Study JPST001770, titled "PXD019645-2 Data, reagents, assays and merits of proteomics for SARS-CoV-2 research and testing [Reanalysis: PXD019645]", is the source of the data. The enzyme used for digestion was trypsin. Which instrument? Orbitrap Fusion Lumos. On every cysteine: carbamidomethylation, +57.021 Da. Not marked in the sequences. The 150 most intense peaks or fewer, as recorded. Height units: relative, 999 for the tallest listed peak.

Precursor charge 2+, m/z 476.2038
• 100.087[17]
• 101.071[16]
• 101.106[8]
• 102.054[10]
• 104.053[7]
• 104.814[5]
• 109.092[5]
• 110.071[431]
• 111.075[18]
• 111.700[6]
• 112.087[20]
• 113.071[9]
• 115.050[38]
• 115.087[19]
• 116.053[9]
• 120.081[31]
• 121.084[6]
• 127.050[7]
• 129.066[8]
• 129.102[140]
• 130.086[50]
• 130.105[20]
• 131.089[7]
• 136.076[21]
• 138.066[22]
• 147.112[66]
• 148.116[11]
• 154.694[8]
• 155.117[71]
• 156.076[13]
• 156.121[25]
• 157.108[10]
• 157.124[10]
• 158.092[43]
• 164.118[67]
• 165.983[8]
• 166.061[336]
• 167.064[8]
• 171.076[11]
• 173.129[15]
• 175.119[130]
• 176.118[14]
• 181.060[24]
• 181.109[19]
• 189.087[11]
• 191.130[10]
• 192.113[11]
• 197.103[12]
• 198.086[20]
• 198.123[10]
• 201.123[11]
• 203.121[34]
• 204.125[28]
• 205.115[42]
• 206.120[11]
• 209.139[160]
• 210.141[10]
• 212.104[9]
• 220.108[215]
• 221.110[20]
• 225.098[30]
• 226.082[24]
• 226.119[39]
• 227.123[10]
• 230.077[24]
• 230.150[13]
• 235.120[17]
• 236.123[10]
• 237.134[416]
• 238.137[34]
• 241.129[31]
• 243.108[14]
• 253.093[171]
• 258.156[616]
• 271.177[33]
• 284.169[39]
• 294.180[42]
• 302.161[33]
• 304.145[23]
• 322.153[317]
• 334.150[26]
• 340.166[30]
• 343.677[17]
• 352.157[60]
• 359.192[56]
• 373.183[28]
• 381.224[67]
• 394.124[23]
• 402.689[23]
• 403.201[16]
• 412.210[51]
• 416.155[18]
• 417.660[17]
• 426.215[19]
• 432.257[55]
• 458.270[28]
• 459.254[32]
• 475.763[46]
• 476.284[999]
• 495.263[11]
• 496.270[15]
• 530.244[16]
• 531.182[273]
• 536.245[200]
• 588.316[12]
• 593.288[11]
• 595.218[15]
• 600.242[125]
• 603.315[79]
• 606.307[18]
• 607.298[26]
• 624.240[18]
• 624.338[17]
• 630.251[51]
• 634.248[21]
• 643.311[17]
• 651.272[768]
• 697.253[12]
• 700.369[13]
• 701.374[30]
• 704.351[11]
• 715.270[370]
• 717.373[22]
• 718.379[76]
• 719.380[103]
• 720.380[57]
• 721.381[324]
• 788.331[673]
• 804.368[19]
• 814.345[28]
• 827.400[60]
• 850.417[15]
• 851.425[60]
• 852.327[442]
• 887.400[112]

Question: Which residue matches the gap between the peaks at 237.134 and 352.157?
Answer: The gap amounts to 115.023; the matching residue is aspartate (D) at residue mass 115.027.

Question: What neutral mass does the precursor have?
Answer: It is 950.393 Da, since (m/z − 1.00728) × 2 gives that value.

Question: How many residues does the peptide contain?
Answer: A total of 7 residues.

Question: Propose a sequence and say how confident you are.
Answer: VHDYDM[Oxidation]R
Certainty: 0.98
Alternative assignments: -

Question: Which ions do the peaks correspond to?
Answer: 651.272 y5-CH4SO+, 788.331 y6-CH4SO+, 258.156 y2-CH4SO+, 852.327 y6+, 110.071 immonium H, 237.134 b2+, 715.270 y5+, 322.153 y2+, 531.182 internal HDYD, 536.245 y4-CH4SO+, 209.139 a2+, 175.119 y1+, 600.242 y4+, 352.157 b3+, 630.251 b5+, 158.092 y1-NH3+, 238.137 b2+ isotope, 373.183 y3-CH4SO+, 334.150 b3-H2O+, 304.145 y2-H2O+, 394.124 internal DYD, 136.076 immonium Y, 112.087 immonium R-NH3, 111.075 immonium H isotope, 416.155 internal HDY, 417.660 y6-H2O++, 697.253 y5-H2O+, 157.108 y1-H2O+, 210.141 a2+ isotope, 104.053 immonium M

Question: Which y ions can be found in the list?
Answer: y1, y2, y4, y5 and y6.

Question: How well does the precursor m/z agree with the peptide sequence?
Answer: The calculated m/z equals 476.2031; accordingly, the error equals +1.5 ppm.

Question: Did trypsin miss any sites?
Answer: Missed cleavages: none.

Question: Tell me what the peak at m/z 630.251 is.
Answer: You are looking at b5+ at m/z 630.251, which corresponds to the first 5 residues (VHDYD), charge 1+.